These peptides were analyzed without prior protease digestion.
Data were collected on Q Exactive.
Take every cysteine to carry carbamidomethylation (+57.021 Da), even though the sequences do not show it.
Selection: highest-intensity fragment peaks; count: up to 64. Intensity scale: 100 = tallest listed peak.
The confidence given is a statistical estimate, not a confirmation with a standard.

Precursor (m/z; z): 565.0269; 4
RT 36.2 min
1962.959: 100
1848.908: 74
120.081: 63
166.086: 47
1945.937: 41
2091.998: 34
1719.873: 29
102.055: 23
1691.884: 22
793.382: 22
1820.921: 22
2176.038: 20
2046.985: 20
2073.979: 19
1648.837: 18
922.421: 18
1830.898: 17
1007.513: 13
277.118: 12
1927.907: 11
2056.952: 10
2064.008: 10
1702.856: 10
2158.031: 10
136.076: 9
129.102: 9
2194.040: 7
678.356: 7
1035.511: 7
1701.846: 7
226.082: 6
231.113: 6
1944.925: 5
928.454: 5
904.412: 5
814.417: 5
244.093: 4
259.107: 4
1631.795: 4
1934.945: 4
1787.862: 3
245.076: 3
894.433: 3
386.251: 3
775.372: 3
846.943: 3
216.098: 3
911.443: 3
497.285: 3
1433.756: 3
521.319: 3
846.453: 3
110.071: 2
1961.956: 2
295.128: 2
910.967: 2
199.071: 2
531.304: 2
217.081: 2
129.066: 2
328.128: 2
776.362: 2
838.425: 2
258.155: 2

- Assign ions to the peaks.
  y1 +F 166.086 | y2 +E 295.128 | b2 +RT 258.155 | b3 +K 386.251 | b5 +YE 678.356 | b6 +D 793.382 | b7 +E 922.421 | b8 +I 1035.511 | b11 +NKR 1433.756 | b13 +TN 1648.837 | b14 +A 1719.873 | b15 +E 1848.908 | b16 +N 1962.959 | b17 +E 2091.998 | y2-H2O 277.118 | b4-H2O 531.304 | b6-H2O 775.372 | b6-NH3 776.362 | b7-H2O 904.412 | b14-NH3 1702.856 | b15-H2O 1830.898 | b16-NH3 1945.937 | b17-H2O 2073.979 | a7 894.433 | a8 1007.513 | a14 1691.884 | a15 1820.921 | a17 2064.008 | internal TN 216.098 | internal ED-CO 217.081 | internal EN-H2O 226.082 | internal EN 244.093 | internal ED 245.076 | imm. E 102.055 | imm. F 120.081 | imm. Y 136.076

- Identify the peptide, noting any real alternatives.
  RTKYEDEINKRTNAENEF
Estimated confidence: 99%
Alternatives: none